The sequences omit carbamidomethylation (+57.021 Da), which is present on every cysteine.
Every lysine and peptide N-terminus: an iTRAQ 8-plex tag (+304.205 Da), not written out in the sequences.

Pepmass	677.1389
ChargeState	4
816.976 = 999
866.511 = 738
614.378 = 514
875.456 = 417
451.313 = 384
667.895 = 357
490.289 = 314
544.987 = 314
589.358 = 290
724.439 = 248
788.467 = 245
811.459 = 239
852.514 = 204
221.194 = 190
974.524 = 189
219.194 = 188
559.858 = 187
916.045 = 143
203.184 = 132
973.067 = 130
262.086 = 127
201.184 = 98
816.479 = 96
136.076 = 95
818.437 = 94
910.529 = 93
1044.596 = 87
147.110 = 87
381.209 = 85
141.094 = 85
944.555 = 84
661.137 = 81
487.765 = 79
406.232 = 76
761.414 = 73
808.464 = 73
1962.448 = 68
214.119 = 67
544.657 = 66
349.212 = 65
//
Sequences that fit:
  ANVPKSELQGVVGGM[Oxidation]YK (confidence 0.99)
PTMs: oxidation on M15
Molecular formula: C99[13C]21H201N30[15N]3O34S
Precursor mass error: -3.1 ppm
Cleavages seen: 13 of 16
Stretches of unproven order: A1-N2, P4-K5, S6-E7
Peak assignments:
m/z 136.076: imm Y
m/z 214.119: internal NV
m/z 262.086: internal GGM[Oxidation]
m/z 349.212: y3-CH4SO^2
m/z 381.209: y3^2
m/z 451.313: y1
m/z 487.765: y6^2
m/z 490.289: b2
m/z 559.858: b5^2
m/z 589.358: b3
m/z 614.378: y2
m/z 661.137: precursor-CH4SO^4
m/z 667.895: b7^2
m/z 724.439: b8^2
m/z 761.414: y3
m/z 788.467: b9^2
m/z 808.464: b10-NH3^2
m/z 811.459: y5-CH4SO
m/z 816.976: b10^2
m/z 818.437: y4
m/z 866.511: b11^2
m/z 875.456: y5
m/z 910.529: y6-CH4SO
m/z 916.045: b12^2
m/z 944.555: b13^2
m/z 973.067: b14^2
m/z 974.524: y6

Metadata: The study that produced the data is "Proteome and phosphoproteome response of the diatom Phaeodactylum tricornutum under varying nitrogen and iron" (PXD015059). The sample was taken from Phaeodactylum tricornutum. The sample: material: cells; fraction: fraction 2. Spectrometer: LTQ Orbitrap Velos.